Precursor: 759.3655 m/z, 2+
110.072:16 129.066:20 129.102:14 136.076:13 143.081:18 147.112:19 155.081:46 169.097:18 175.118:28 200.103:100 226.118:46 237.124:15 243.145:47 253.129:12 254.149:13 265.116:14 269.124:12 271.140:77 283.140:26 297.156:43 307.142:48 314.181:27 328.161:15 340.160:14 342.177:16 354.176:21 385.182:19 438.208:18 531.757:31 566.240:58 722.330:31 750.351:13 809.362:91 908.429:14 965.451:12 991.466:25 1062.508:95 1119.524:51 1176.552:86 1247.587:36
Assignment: AGAAAGGPGVSGVC[+57.0215]VC[+57.0215]K (99%)
Calculated mass: 1516.7126 Da; Error: +2.5 ppm; Explained intensity: 78%; Protein match: Insulin-like growth factor-binding protein 7 (IGFBP7, Q16270); Observed mass: 1516.716 Da; Stretches of unproven order: A1-G2, G12-V13, C14-V15
Interpreted peaks: 129.066 (b2); 129.102 (y1-H2O); 143.081 (int(AA)); 147.112 (y1); 155.081 (int(GP)); 200.103 (b3); 243.145 (a4); 253.129 (b4-H2O); 254.149 (int(PGV)); 269.124 (int(GGPG)); 271.140 (b4); 283.140 (int(AGGP)); 307.142 (y2); 314.181 (a5); 342.177 (b5); 438.208 (b7-H2O); 531.757 (y10^2); 566.240 (y4); 722.330 (y6); 750.351 (prec-H2O^2); 809.362 (y7); 908.429 (y8); 965.451 (y9); 1062.508 (y10); 1119.524 (y11); 1176.552 (y12); 1247.587 (y13)

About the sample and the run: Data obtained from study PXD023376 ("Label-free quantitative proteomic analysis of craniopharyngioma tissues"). Sampled organism(s): Homo sapiens. Conditions of this sample: material: tumor tissue; clinical group: adamantinomatous craniopharyngioma. Digestion protease: trypsin. Note that the data were acquired on Q Exactive Plus with HCD fragmentation.